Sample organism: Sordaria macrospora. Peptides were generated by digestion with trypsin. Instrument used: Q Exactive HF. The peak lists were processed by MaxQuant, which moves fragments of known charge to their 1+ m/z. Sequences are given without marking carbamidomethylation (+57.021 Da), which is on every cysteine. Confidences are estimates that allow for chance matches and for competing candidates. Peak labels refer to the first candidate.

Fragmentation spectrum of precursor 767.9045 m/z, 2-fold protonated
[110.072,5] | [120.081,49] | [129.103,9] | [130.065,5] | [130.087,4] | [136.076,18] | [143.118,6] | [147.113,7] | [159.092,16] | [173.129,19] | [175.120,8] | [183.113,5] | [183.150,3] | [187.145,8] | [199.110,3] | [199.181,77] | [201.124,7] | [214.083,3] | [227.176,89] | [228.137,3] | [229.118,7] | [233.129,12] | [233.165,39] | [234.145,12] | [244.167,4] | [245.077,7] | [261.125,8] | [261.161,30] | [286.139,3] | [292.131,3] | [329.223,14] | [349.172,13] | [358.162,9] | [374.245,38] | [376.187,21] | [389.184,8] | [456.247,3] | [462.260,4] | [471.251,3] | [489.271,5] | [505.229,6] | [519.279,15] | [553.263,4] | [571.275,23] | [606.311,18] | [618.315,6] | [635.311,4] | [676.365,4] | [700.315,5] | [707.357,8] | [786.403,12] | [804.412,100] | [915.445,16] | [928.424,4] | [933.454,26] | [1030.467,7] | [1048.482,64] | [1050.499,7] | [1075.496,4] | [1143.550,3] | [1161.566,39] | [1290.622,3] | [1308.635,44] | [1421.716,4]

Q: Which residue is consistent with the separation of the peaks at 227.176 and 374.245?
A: Difference 147.069, in line with phenylalanine (F) (residue mass 147.068).

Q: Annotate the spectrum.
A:
147.113,y(1)
234.145,y(2)
349.172,y(3)
462.260,y(4)
519.279,y(5)
606.311,y(6)
707.357,y(7)
804.412,y(8)
933.454,y(9)
1048.482,y(10)
1161.566,y(11)
1308.635,y(12)
1421.716,y(13)
227.176,b(2)
374.245,b(3)
129.103,y(1)-H2O
130.087,y(1)-NH3
786.403,y(8)-H2O
915.445,y(9)-H2O
1030.467,y(10)-H2O
1143.550,y(11)-H2O
1290.622,y(12)-H2O
199.181,a(2)
201.124,int(LD-CO)
229.118,int(LD)
233.165,int(LF-CO)
245.077,int(DE)
261.161,int(LF)
286.139,int(PTS)
358.162,int(LDE)
376.187,int(FLD)
456.247,int(PTSGL)
489.271,int(LFLD)
505.229,int(FLDE)
571.275,int(PTSGLD)
120.081,imm. F

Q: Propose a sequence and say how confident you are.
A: ILFLDEPTSGLDSK
Confidence: 0.99

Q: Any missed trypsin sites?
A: Zero.